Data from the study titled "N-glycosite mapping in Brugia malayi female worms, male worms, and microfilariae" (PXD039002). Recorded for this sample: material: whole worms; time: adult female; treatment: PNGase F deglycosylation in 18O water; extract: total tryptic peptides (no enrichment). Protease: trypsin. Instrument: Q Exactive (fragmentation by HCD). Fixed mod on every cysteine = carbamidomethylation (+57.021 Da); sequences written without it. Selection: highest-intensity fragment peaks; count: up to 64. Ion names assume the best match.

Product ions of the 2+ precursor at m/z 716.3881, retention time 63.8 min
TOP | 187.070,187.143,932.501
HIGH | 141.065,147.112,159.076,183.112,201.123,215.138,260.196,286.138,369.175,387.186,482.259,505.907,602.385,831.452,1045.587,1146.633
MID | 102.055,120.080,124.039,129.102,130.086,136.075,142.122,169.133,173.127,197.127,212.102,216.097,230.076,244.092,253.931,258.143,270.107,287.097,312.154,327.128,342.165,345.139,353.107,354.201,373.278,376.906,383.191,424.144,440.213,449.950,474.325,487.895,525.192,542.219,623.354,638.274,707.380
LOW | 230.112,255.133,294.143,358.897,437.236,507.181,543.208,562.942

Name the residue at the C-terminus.
K, that is, lysine.

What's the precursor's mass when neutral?
The calculation (m/z − 1.00728) × 2 returns 1430.762 Da.

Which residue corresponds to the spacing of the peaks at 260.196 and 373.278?
The gap is 113.082, which matches leucine or isoleucine (L/I), residue mass 113.084.

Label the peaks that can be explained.
147.112,y1
260.196,y2
373.278,y3
474.325,y4
602.385,y6
831.452,y8
932.501,y9
1045.587,y10
1146.633,y11
623.354,y12²⁺
187.070,b2
286.138,b3
387.186,b4
129.102,y1-H2O
130.086,y1-NH3
369.175,b4-H2O
482.259,b5-H2O
159.076,a2
258.143,a3
707.380,precursor-H2O²⁺
173.127,int. VT-CO
183.112,int. VT-H2O
187.143,int. TI-CO
197.127,int. TI-H2O
201.123,int. VT
212.102,int. GAT-H2O
215.138,int. TI
216.097,int. TN
230.076,int. ND
230.112,int. GAT
244.092,int. DGA
287.097,int. NDG
345.139,int. DGAT
102.055,Imm-E

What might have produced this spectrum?
GEVTITNDGATILK (99%)

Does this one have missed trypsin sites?
Missed cleavages: none.

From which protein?
T-complex protein 1 subunit delta (Bma-cct-4, A0A1I9G4C8), residues 62 to 75 (not unique: other genes encoding it, 1).

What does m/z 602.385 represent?
The m/z 602.385 peak is y6, meaning the last 6 residues (GATILK), charge 1+.

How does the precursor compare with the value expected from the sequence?
The error is 0.0 ppm relative to the theoretical m/z of 716.3881.